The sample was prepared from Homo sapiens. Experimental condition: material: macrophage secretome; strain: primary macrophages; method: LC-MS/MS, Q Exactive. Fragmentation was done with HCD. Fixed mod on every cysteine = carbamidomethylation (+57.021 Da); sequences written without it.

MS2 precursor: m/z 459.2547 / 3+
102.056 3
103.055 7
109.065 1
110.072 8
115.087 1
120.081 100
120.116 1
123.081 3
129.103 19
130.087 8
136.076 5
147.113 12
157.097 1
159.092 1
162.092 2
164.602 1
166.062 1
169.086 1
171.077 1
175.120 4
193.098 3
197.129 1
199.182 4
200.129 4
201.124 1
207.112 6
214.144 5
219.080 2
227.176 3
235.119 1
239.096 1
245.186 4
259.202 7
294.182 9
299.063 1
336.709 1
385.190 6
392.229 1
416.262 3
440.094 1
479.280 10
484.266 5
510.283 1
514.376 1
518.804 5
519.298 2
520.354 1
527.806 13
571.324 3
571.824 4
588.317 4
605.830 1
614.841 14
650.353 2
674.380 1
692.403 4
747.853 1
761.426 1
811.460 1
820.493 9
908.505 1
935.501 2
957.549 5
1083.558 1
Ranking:
- FSSPHGKDLLFK: secure
PTMs: none | Chemical formula: C65H98N16O17 | Matched intensity: 70% | Source protein: Serotransferrin (TF, P02787) | Residues: 304-315 | Precursor neutral mass: 1374.742 Da | Order taken from the database: G6-D8
Fragment assignments: 147.11 [y(1)], 294.18 [y(2)], 520.35 [y(4)], 820.49 [y(7)], 957.55 [y(8)], 479.28 [y(8)++], 527.81 [y(9)++], 571.32 [y(10)++], 614.84 [y(11)++], 129.10 [y(1)-H2O], 130.09 [y(1)-NH3], 518.80 [y(9)-H2O++], 519.30 [y(9)-NH3++], 605.83 [y(11)-H2O++], 207.11 [a(2)], 199.18 [LL-CO internal], 227.18 [LL internal], 235.12 [PH internal], 110.07 [immonium H], 120.08 [immonium F], 571.82 [y(10)++ M+1]